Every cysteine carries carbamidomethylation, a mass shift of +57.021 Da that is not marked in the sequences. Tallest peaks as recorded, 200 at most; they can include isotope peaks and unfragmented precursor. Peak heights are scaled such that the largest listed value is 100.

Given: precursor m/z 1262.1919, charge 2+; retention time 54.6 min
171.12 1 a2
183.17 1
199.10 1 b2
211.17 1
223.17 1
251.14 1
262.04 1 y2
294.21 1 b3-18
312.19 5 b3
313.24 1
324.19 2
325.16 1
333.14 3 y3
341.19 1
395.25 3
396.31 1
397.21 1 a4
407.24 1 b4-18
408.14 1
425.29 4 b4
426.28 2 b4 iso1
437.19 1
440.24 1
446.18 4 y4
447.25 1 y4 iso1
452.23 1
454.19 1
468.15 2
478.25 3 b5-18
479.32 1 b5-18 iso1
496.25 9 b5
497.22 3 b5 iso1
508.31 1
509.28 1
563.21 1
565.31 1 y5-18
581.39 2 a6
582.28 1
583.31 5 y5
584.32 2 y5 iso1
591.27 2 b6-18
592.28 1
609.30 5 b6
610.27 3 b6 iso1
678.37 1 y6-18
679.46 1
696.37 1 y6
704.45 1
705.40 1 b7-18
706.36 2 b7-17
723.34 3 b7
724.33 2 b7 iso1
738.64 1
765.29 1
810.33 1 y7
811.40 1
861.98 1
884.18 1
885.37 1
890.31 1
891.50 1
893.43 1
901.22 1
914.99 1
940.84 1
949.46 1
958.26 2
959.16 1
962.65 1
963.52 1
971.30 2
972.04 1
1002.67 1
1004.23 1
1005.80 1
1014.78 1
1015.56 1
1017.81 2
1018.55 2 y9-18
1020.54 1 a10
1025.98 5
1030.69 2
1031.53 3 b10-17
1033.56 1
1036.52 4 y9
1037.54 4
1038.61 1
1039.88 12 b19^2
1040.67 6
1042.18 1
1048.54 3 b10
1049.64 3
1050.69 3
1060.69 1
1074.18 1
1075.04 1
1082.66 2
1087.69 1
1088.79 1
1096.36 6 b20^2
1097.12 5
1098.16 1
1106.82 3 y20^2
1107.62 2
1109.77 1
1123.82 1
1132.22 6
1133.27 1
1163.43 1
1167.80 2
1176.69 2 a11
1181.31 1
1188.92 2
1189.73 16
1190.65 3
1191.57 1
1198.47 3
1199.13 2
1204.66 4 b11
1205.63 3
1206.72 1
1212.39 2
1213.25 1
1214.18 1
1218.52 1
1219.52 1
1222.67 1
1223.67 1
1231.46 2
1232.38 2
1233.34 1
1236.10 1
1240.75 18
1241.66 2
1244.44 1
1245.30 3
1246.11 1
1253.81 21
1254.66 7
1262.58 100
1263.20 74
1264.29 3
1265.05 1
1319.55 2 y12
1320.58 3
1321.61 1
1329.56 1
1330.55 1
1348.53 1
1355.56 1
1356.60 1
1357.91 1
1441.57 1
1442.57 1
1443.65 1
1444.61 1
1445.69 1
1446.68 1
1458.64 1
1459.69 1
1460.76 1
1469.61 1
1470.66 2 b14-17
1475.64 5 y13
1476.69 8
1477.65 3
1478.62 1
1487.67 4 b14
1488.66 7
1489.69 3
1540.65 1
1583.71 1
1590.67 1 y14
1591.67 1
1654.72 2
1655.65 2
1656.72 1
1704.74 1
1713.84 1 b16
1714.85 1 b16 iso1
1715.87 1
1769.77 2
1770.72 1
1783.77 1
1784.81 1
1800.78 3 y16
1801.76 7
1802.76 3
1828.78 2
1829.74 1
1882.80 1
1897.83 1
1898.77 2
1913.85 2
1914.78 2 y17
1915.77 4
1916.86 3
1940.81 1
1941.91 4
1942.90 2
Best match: TPILAINPIDRPGEPENLHIADK
Confidence: probable, 90%
Modified residues: none | Theoretical neutral mass: 2522.3493 Da | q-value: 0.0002 | From protein: Titin (TTN, Q8WZ42) | Residues: 19017-19039 | Organism: Homo sapiens

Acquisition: The sample material stems from Homo sapiens. Conditions of this sample: material: skeletal muscle biopsy; clinical group: healthy (no neuromuscular disorder); extract: whole tissue protein lysate, tryptic digest. Enzymatic digestion was performed using trypsin. Instrument used: Orbitrap Fusion Lumos. Fragmentation used: HCD. MS2 resolution: low (0.5 m/z tolerance).